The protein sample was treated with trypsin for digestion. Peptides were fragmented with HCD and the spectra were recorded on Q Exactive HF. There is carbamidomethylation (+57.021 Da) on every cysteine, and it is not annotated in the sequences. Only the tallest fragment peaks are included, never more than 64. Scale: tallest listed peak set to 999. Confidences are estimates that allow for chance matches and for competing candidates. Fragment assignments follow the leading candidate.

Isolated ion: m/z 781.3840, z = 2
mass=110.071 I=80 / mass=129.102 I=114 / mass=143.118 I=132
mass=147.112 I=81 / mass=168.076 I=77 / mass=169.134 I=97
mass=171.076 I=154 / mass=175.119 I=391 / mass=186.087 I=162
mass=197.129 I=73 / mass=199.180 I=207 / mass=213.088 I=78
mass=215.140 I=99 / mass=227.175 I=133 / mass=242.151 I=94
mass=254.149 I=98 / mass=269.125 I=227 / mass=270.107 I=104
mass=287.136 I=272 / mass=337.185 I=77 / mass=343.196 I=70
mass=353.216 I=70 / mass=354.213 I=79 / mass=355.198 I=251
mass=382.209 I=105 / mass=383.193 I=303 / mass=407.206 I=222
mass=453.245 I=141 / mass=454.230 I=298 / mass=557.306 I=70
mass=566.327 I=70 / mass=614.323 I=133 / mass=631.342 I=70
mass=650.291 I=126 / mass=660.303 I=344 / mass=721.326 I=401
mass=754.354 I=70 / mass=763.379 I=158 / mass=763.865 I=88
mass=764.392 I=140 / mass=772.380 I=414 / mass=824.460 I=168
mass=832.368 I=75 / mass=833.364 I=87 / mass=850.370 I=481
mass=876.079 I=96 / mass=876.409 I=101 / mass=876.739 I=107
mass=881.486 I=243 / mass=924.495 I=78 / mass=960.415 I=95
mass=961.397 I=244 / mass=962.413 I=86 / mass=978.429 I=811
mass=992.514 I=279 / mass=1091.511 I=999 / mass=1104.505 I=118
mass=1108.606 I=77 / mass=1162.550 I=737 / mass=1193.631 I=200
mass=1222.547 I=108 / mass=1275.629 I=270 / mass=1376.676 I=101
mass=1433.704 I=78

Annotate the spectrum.
- 175.12: y(1)
- 407.21: y(3)
- 650.29: y(5)
- 721.33: y(6)
- 850.37: y(7)
- 978.43: y(8)
- 1091.51: y(9)
- 1162.55: y(10)
- 1275.63: y(11)
- 1376.68: y(12)
- 1433.70: y(13)
- 186.09: b(2)
- 287.14: b(3)
- 832.37: y(7)-H2O
- 960.42: y(8)-H2O
- 961.40: y(8)-NH3
- 168.08: b(2)-H2O
- 269.13: b(3)-H2O
- 270.11: b(3)-NH3
- 382.21: b(4)-H2O
- 383.19: b(4)-NH3
- 453.25: b(5)-H2O
- 454.23: b(5)-NH3
- 566.33: b(6)-H2O
- 772.38: precursor-H2O(2+)
- 197.13: internal TL-H2O
- 215.14: internal TL
- 242.15: internal LQ
- 343.20: internal GTLA

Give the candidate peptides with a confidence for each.
QGTLALQEAQDTMR
How sure: 0.99

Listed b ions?
b2 and b3.

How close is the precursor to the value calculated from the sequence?
The computed m/z is 781.3856; the error is therefore -2.0 ppm.

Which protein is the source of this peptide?
Laminin subunit beta 3 (LAMB3, F1MMK1), residues 989 to 1002.

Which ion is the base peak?
The peak at m/z 1091.511 is the ion y(9), which here means the last 9 residues (LQEAQDTMR), charge 1+.